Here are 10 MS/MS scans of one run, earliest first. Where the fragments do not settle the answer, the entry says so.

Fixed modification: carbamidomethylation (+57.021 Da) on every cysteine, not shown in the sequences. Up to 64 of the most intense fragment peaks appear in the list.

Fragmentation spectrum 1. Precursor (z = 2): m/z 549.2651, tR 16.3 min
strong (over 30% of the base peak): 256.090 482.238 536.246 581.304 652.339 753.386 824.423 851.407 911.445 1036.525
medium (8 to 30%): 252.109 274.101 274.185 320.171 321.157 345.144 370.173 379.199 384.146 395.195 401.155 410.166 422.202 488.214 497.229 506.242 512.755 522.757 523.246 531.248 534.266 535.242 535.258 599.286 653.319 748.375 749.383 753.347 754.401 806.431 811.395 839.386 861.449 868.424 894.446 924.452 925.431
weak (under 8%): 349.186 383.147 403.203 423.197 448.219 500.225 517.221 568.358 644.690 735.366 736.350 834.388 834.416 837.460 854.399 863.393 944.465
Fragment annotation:
ion	m/z
y_4+	482.24
y_5+ +V	581.30
y_6+ +A	652.34
y_7+ +T	753.39
y_8+ +A	824.42
y_9+ +S	911.45
b_3+ +DAS	274.10
b_4+ +A	345.14
b_6+ +TA	517.22
y_7-H2O+	735.37
y_7-NH3+	736.35
y_8-H2O+	806.43
y_9-NH3+	894.45
b_3-H2O+	256.09
Best match: DASATAVYGSR, probability 99%
Modified residues: none; Precursor error: +0.7 ppm

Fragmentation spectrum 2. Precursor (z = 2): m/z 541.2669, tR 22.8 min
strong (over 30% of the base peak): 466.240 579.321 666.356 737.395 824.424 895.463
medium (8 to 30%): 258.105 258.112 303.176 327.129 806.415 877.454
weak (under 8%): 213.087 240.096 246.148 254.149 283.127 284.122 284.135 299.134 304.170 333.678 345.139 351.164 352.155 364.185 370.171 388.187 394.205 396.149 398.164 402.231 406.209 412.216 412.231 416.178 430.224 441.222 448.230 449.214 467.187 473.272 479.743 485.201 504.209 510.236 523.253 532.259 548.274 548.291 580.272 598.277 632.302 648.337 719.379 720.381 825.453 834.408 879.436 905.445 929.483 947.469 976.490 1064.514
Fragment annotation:
ion	m/z
y_3+ +GAR	303.18
y_4+ +Y	466.24
y_5+ +I	579.32
y_6+ +S	666.36
y_6++	333.68
y_7+ +A	737.40
y_8+ +S	824.42
y_9+ +A	895.46
y_9++	448.23
b_3+ +DAA	258.11
b_4+ +S	345.14
b_5+ +A	416.18
y_4-NH3+	449.21
y_6-H2O+	648.34
y_7-H2O+	719.38
y_8-H2O+	806.42
y_9-H2O+	877.45
b_3-H2O+	240.10
b_4-H2O+	327.13
b_5-H2O+	398.16
b_6-H2O+	485.20
b_7-H2O+	598.28
parent-H2O++	532.26
int(SIY)	364.19
Best match: DAASASIYGAR, probability 99%
Modified residues: none; Precursor error: -0.7 ppm

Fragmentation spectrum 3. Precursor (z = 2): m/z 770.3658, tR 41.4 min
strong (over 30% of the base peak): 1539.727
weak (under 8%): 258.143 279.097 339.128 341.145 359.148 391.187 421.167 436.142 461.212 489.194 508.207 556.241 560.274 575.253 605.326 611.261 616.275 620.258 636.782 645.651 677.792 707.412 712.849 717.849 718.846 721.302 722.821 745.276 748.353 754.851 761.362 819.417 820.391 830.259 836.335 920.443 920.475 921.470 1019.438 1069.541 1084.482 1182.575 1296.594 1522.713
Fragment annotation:
ion	m/z
y_3+ +SER	391.19
y_5+ +TL	605.33
y_7+ +DV	819.42
y_8+ +T	920.48
y_11+ +DNF	1296.59
y_12++ +K	712.85
b_3+ +DKD	359.15
b_5+ +NF	620.26
b_6+ +T	721.30
b_7+ +D	836.34
b_3-H2O+	341.15
b_9-NH3+	1019.44
parent-H2O++	761.36
Best match: DKDNFTDVTLSER, probability 99%
Modified residues: none; Precursor error: -2.7 ppm

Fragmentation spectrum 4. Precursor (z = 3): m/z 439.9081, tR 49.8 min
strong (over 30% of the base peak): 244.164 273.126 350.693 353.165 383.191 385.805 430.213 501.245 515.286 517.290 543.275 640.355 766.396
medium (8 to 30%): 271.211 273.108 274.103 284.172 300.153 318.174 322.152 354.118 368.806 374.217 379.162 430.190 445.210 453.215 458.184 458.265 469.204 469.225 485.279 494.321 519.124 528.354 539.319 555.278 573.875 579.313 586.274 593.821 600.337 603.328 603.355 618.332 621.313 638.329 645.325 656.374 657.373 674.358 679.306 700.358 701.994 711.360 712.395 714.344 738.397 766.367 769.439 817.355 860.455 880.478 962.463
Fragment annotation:
ion	m/z
y_2+ +PK	244.16
y_4+ +VD	458.27
y_5+ +G	515.29
b_5+	543.28
b_6+ +L	656.37
b_8+ +FG	860.46
y_6-NH3+	645.33
y_11-H2O++	593.82
Best match: IDKADLFGVDPK, probability 90%
Modified residues: none; Precursor error: +3.7 ppm

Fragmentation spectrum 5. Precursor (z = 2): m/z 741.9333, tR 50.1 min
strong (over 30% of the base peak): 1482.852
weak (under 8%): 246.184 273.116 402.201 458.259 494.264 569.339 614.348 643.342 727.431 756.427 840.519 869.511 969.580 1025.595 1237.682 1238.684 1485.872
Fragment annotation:
ion	m/z
y_2+ +VK	246.18
y_4+ +PD	458.26
y_6+ +GQ	643.34
y_7+ +I	756.43
y_8+ +L	869.51
b_4+	402.20
b_6+ +IV	614.35
b_7+ +L	727.43
b_8+ +I	840.52
b_10+ +GQ	1025.60
b_12+ +PD	1237.68
parent+	1482.85
b_12+ isotope	1238.68
Best match: KGSEIVLIGQPDVK, probability 90%
Modified residues: none; Precursor error: +4.5 ppm

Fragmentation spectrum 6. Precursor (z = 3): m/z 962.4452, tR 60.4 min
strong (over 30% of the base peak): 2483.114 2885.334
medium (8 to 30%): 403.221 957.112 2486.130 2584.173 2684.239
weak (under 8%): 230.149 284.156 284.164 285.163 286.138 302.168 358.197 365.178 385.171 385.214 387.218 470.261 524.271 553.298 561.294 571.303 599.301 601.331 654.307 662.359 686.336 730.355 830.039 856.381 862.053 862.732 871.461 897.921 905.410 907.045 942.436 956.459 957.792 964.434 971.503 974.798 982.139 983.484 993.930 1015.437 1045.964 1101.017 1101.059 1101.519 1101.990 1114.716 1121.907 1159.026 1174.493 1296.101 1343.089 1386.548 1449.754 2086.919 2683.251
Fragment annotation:
ion	m/z
y_5+	601.33
y_18+	2086.92
y_22+	2483.11
y_23+ +T	2584.17
y_23+++	862.05
y_24+ +V	2683.25
b_3+ +TTV	302.17
b_4+ +T	403.22
b_6+ +PA	571.30
b_7+ +D	686.34
b_3-H2O+	284.16
b_4-H2O+	385.21
b_6-H2O+	553.30
parent-H2O+++	956.46
parent+	2885.33
int(TPAD)	385.17
Best match: TTVTPADLTFQNTDTGEAFNCPDNKK, probability 90%
Modified residues: only the fixed ones; Precursor error: -1.6 ppm

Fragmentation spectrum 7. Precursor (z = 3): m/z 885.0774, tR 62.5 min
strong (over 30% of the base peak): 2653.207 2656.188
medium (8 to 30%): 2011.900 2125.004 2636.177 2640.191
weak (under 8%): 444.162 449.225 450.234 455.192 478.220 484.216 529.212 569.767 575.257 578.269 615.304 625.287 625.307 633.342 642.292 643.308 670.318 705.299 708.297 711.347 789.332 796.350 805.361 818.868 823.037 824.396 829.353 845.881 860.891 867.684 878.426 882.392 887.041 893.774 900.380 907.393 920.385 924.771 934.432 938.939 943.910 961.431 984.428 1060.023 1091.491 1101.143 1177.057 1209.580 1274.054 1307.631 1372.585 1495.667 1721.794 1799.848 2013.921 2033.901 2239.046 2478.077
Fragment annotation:
ion	m/z
y_15++	860.89
y_17+ +YQ	2011.90
y_18+ +I	2125.00
y_19+ +N	2239.05
y_20++ +N	1177.06
b_4+	529.21
b_5+ +I	642.29
b_6+ +Y	805.36
y_8-H2O+	882.39
y_9-NH3+	984.43
parent+	2653.21
Best match: WNNNIYQLNPYMTTEANHNTSK, probability 90%
Modified residues: none; Precursor error: +2.9 ppm

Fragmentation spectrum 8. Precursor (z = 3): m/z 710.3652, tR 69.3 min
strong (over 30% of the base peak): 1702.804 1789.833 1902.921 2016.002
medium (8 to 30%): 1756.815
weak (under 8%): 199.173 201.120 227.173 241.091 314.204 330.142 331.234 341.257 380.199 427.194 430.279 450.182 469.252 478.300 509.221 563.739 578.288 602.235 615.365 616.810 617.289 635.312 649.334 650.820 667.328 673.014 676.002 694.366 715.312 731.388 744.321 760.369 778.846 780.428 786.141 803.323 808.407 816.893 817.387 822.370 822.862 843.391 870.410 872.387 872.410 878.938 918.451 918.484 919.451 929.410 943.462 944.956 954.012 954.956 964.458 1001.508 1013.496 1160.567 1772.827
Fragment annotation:
ion	m/z
y_3+ +ALK	331.23
y_4+ +F	478.30
y_5+ +H	615.37
y_8+ +GMD	918.45
y_10+ +EI	1160.57
y_15+	1702.80
y_16+ +S	1789.83
y_17+ +L	1902.92
y_18+ +L	2016.00
b_2+ +LL	227.17
y_3-NH3+	314.20
y_15-NH3++	843.39
y_16-NH3+	1772.83
y_17-NH3++	943.46
b_15-H2O++	817.39
int(SANG)	330.14
Best match: LLLSANGYHEIGMDHFALK, probability 99%
Modified residues: none; Precursor error: -1.8 ppm

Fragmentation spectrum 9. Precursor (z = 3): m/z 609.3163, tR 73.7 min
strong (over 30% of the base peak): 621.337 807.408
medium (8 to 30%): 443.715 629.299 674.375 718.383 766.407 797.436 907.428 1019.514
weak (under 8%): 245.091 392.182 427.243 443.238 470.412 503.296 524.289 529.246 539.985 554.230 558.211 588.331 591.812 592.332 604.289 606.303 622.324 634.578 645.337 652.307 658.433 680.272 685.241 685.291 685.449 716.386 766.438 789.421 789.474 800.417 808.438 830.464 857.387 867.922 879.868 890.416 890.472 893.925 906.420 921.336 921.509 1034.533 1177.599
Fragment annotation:
ion	m/z
y_4+	524.29
y_5+ +P	621.34
y_6+ +W	807.41
y_8+ +NI	1034.53
b_8+	906.42
b_9+ +I	1019.51
Best match: KTDSNVFNIWPYVSR, probability 90%
Modified residues: none; Precursor error: +6.1 ppm

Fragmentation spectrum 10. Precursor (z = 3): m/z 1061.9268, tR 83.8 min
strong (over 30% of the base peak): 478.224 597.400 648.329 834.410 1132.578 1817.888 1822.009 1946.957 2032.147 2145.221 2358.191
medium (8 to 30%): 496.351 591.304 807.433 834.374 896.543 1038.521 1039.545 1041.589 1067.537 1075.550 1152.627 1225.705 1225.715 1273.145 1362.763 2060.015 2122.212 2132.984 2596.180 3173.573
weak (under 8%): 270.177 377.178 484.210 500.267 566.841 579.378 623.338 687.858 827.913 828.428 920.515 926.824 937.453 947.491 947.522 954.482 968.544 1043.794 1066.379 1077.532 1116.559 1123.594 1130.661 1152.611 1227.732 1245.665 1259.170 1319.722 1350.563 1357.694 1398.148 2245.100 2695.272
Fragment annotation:
ion	m/z
y_11+	1225.72
y_17+	1822.01
y_19+ +PI	2032.15
y_20+ +I	2145.22
b_9+	1039.55
b_10+ +I	1152.63
b_12+ +PI	1362.76
Best match: NLEDVQNLLIPIPSGNQIPLSQLAEVQIK, probability 60%

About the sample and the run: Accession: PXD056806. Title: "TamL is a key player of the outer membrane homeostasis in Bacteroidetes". Taxonomy: Flavobacterium johnsoniae. The study asks what the TamA-like lipoprotein TamL does in the Bacteroidota Flavobacterium johnsoniae, using an IPTG-controlled TamL depletion strain. Cells were grown with IPTG (TamL expressed) or without it (TamL depleted), and outer membrane fractions and outer membrane vesicles were compared by label-free proteomics, with lipidomics and pull-downs as further analyses. The sample: medium: CYE medium. Proteins were digested with trypsin. These spectra were measured on timsTOF Pro.